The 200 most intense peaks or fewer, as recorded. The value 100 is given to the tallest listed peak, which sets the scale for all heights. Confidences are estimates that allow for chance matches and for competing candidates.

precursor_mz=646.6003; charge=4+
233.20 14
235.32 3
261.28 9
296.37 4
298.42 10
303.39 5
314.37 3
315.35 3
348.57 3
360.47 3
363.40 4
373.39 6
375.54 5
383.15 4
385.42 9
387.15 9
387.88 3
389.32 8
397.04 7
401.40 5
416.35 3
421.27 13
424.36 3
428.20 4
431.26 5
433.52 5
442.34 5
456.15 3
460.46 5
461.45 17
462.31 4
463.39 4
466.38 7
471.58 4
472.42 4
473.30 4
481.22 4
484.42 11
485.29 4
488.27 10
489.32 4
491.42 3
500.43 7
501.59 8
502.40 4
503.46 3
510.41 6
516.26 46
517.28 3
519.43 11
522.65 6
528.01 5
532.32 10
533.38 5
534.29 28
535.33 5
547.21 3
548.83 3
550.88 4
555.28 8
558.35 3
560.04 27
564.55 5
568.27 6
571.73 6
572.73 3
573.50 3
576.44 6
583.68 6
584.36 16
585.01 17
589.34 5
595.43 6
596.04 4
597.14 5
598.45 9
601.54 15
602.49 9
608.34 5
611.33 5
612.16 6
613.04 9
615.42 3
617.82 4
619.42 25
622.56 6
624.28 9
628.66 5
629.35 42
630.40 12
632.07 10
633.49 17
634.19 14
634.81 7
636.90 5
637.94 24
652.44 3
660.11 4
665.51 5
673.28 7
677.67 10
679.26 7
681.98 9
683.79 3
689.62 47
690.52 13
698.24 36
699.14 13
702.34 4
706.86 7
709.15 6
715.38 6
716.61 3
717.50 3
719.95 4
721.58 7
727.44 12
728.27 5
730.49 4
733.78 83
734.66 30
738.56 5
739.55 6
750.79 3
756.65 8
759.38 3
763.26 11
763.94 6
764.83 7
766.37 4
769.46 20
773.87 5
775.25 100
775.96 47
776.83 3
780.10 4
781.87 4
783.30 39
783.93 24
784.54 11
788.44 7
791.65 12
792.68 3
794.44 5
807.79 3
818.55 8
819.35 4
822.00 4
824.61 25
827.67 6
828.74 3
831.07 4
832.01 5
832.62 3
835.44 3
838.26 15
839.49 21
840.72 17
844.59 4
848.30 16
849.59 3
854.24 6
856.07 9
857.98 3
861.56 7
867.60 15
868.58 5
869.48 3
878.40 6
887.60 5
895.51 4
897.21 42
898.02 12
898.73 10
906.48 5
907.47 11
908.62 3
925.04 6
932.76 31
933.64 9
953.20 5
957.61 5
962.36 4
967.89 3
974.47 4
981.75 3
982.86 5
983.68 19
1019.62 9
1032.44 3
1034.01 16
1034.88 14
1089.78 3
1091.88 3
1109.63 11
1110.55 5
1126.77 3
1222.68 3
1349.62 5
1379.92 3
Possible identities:
#1 LFGSITTADIVANLAELGHEVEKR, 99%
Mods: none | Chemical formula: C114H187N31O37 | Calculated mass: 2582.3704 Da | Matched intensity: 29% | Cleavages seen: 11 of 23 | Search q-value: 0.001 | Observed mass: 2582.372 Da | Order not shown by the fragments: L1-F2, G3-I5, N13-L14, A15-E16, L17-R24
Marked peaks:
y8 2+ 484.42
y10 2+ 584.36
y12 2+ 698.24
y13 2+ 733.78
y14 2+ 783.30
y15 2+ 839.49
y16 2+ 897.21
y16 3+ 598.45
y17 2+ 932.76
y19 2+ 1034.01
y19 3+ 689.62
y22 3+ 775.25
b2 261.28
b6 619.42
b9 906.48
b10 1019.62
b4-H2O 387.15
a2 233.20
y15 3+ or b11 2+ 560.04

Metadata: Species listed for the study: Bathymodiolus thermophilus and Bathymodiolus azoricus. Sample details: material: gill tissue. Proteins were subjected to digestion with trypsin. MS2 resolution: low (0.5 m/z tolerance).